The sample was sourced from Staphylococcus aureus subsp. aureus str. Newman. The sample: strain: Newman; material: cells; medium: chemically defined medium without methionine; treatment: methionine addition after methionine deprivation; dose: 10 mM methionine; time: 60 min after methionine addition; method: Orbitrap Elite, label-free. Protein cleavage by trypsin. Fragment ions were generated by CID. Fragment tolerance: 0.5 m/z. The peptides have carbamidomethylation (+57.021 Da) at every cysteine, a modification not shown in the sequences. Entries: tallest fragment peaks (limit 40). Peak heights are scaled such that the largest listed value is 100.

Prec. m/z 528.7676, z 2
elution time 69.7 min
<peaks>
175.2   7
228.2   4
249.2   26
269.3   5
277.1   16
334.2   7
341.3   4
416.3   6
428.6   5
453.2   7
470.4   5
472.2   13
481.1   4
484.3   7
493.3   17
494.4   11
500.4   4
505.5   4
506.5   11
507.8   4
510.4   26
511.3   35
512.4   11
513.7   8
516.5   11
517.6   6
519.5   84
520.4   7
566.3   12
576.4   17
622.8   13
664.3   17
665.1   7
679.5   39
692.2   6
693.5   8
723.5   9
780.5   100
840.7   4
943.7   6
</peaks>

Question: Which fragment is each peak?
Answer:
* 175.2 = y1
* 249.2 = a2
* 277.1 = b2
* 334.2 = b3
* 416.3 = y3
* 453.2 = a4
* 472.2 = y7^2+
* 519.5 = precursor-H2O^2+
* 576.4 = y4
* 723.5 = y5
* 780.5 = y6

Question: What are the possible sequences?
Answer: LYGFCIQR [very strong]

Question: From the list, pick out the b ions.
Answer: b2 and b3.

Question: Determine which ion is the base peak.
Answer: That's y6 at m/z 780.5, in other words the last 6 residues (GFCIQR), charge 1+.

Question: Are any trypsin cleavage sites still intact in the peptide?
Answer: Zero missed sites.